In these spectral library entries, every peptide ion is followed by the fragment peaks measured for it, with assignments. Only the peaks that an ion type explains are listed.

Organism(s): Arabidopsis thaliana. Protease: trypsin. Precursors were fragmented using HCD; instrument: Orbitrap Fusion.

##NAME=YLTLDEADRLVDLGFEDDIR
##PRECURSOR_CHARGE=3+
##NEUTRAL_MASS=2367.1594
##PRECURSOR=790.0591
mz        I         ion
120.080   0.07      Imm-F
136.075   0.87      Imm-Y
175.119   0.16      y1
249.159   0.94      a2
277.154   0.34      b2
288.203   1.00      y2
360.192   0.12      b3-H2O
378.202   0.13      b3
403.229   0.12      y3
518.259   0.06      y4
647.298   0.07      y5
851.386   0.19      y7
939.437   0.05      y16^2
964.466   0.20      y8
965.475   0.23      y8 13C
1046.513  0.07      y18^2
1079.503  0.11      y9
$$$$
Est. probability: 0.99

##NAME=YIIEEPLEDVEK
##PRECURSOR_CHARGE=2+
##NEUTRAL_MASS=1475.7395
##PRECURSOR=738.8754
mz        I         ion
129.102   0.03      y1-H2O
136.075   0.44      Imm-Y
147.112   0.04      y1
183.149   0.02      internal-PL-CO
199.180   0.04      internal-II-CO
201.123   0.12      internal-VE-CO
211.144   0.03      internal-PL
215.139   0.10      internal-IE-CO
227.175   0.03      internal-II
229.118   0.02      internal-VE
241.082   0.03      internal-EE-H2O
243.134   0.19      internal-IE
249.159   1.00      a2
258.145   0.03      y2-H2O
259.092   0.05      internal-EE
276.156   0.03      y2
277.155   0.58      b2
340.188   0.07      internal-EPL
358.160   0.03      internal-LED
372.177   0.07      internal-IEE
375.224   0.06      y3
390.240   0.06      b3
415.221   0.04      y7^2
455.214   0.21      internal-PLED
469.226   0.02      internal-IEEP
490.250   0.16      y4
519.280   0.03      b4
554.283   0.07      internal-PLEDV
601.284   0.02      y5-H2O
619.294   0.11      y5
683.326   0.10      internal-PLEDVE
732.373   0.05      y6
811.422   0.03      y7-H2O
829.429   0.74      y7
940.461   0.13      y8-H2O
958.472   0.26      y8
1069.504  0.12      y9-H2O
1087.513  0.40      y9
1182.586  0.02      y10-H2O
1200.596  0.54      y10
1313.672  0.03      y11
$$$$
Est. probability: 0.99

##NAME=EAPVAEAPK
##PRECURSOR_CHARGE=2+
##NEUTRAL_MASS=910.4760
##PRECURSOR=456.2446
mz        I         ion
84.044    0.11      Imm-E-H2O
84.080    0.14      Imm-K-NH3
102.055   0.21      a1
129.102   0.22      y1-H2O
130.086   0.08      y1-NH3
147.113   0.13      y1
169.133   0.83      internal-PV-CO
173.092   0.49      a2
183.077   0.16      b2-H2O
197.129   0.24      internal-PV
201.087   0.21      b2
226.155   0.11      y2-H2O
244.165   0.66      y2
258.146   0.09      y5^2
268.166   0.12      internal-APV
272.127   0.09      internal-AEA
280.128   0.13      b3-H2O
315.203   0.32      y3
356.205   1.00      y7^2
379.200   0.11      b4-H2O
397.208   0.14      b4
440.254   0.10      a5
444.245   0.16      y4
468.245   0.23      b5
515.283   0.98      y5
614.352   0.61      y6
711.397   0.40      y7
$$$$
Est. probability: 0.99

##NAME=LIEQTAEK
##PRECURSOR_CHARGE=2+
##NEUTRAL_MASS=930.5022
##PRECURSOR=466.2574
mz        I         ion
84.080    0.06      Imm-K-NH3
86.096    1.00      Imm-L/I
129.102   0.10      y1-H2O
147.112   0.12      y1
199.180   0.69      a2
227.176   0.10      b2
258.145   0.11      y2-H2O
276.154   0.08      y2
347.194   0.15      y3
448.241   0.17      y4
576.302   0.14      y5
687.330   0.12      y6-H2O
705.341   0.59      y6
818.428   0.16      y7
$$$$
Est. probability: 0.99

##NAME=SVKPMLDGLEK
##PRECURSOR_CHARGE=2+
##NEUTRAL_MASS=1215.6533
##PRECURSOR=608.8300
mz        I         ion
86.096    0.07      Imm-L/I
129.101   0.99      y1-H2O
130.085   0.03      y1-NH3
147.112   0.06      y1
159.112   0.17      a2
187.108   0.03      b2
258.144   0.04      y2-H2O
276.156   0.04      y2
342.185   0.04      internal-PML
446.261   0.12      y4
451.736   0.05      y8^2
457.208   0.04      internal-PMLD
506.778   0.04      y9-H2O^2
507.268   0.06      y9-NH3^2
514.234   0.04      internal-PMLDG
515.782   0.29      y9^2
561.287   0.04      y5
674.373   0.10      y6
805.410   0.08      y7
884.456   0.08      y8-H2O
902.463   1.00      y8
1030.562  0.06      y9
$$$$
Est. probability: 0.99